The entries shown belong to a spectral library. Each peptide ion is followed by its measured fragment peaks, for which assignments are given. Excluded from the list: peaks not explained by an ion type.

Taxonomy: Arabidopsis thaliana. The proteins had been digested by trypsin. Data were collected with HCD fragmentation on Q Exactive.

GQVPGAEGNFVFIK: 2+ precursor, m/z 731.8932
186.088(100) <b2>
589.815(36) <y11++>
169.061(33) <b2-NH3>
1178.619(20) <y11>
120.081(15) <immonium F>
155.082(12) <internal-PG>
1081.575(12) <y10>
355.161(12) <internal-PGAE>
407.267(11) <y3>
824.473(11) <y7>
147.113(10) <y1>
285.156(10) <b3>
129.102(9) <y1-H2O>
226.119(8) <internal-PGA>
260.197(8) <y2>
130.087(6) <y1-NH3>
129.066(6) <internal-GA>
1024.540(6) <y9>
953.513(6) <y8>
Assignment confidence: secure

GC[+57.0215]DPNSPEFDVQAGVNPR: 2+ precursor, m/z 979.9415
741.400(100) <y7>
613.340(96) <y6>
299.136(92) <internal-PNS>
212.103(79) <internal-PN>
840.465(72) <y8>
542.310(72) <y5>
386.215(69) <y3>
1328.664(68) <y12>
955.504(66) <y9>
272.173(59) <y2>
631.216(49) <b6>
120.081(40) <immonium F>
175.119(40) <y1>
333.087(35) <b3>
228.135(18) <internal-VQ>
1102.557(17) <y10>
281.125(17) <internal-PNS-H2O>
664.828(17) <y12++>
Assignment confidence: secure